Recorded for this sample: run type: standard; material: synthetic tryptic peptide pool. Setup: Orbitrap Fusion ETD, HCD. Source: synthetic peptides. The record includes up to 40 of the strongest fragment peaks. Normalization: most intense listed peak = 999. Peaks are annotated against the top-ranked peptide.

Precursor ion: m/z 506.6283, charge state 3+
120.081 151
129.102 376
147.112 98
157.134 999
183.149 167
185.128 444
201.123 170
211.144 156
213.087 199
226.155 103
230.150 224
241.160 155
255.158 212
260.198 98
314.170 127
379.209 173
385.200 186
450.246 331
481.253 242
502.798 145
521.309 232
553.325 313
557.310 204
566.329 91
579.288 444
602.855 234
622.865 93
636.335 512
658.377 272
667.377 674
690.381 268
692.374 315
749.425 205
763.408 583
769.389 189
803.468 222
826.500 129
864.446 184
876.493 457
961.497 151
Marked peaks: 157.134 [a2], 667.377 [y12^2], 763.408 [y7], 876.493 [y8], 579.288 [y5], 185.128 [b2], 450.246 [y4], 692.374 [y6], 553.325 [y10^2], 658.377 [y12-H2O^2], 602.855 [y11^2], 230.150 [int. TK], 379.209 [y3], 201.123 [int. VT], 120.081 [imm. F], 502.798 [y9^2], 826.500 [b8], 314.170 [b3]
What it could be:
#1 ALEVTKLAIEAGFR (secure)
Mods: none
Theoretical neutral mass: 1516.8613 Da
Precursor error: +1.1 ppm
Explained intensity: 59%
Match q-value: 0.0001
Precursor neutral mass: 1516.863 Da
Stretches of unproven order: A1-L2, G12-R14